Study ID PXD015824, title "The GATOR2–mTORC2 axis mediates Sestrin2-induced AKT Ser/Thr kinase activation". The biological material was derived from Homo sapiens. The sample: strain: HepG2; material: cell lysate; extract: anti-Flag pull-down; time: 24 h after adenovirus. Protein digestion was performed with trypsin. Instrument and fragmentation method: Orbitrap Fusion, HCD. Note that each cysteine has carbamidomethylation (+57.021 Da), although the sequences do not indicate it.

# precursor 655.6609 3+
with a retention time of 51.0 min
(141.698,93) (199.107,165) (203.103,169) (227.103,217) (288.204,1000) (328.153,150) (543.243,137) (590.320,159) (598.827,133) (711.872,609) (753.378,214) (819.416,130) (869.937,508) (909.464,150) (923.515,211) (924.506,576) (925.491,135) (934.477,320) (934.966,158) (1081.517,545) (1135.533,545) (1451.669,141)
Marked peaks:
- y2, 288.204
- y12²⁺, 711.872
- y15²⁺, 869.937
- y16²⁺, 934.477
- b2, 227.103
- a2, 199.107
- y10-NH3²⁺, 590.320
- b3, 328.153
- b5, 543.243
- y10²⁺, 598.827
- y14²⁺, 819.416
Best match: PETSQPEPNRPSELDLR, high
Calculated mass: 1963.9599 Da
Explained intensity: 55%
Specificity: one end was not made by the enzyme